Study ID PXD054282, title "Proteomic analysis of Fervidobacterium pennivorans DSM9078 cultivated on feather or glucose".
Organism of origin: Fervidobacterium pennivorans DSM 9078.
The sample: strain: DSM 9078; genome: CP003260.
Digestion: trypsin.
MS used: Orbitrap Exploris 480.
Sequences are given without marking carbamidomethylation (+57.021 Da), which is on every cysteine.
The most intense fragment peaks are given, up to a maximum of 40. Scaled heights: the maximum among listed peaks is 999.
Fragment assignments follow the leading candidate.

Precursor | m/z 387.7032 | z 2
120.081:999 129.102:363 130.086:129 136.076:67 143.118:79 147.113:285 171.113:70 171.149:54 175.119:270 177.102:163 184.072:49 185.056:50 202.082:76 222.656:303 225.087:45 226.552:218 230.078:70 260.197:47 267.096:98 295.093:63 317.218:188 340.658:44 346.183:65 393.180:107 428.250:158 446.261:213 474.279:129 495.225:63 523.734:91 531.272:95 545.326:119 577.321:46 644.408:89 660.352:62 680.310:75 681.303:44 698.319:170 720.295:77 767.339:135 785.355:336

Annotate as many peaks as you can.
y1 +K = 147.11, y2 +L = 260.20, y3 +G = 317.22, y4 +E = 446.26, y5 +V = 545.33, y6 +D = 660.35, b2 +ND = 230.08, y1-H2O = 129.10, y1-NH3 = 130.09, y4-H2O = 428.25, a2 = 202.08

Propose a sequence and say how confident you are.
NDVEGLK [almost certain, 99%]

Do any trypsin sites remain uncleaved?
No missed cleavages.

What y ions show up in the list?
y1, y2, y3, y4, y5 and y6.

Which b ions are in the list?
b2.

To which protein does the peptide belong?
Dipeptide epimerase (Ferpe_2005, H9UEW0), residues 222 to 228.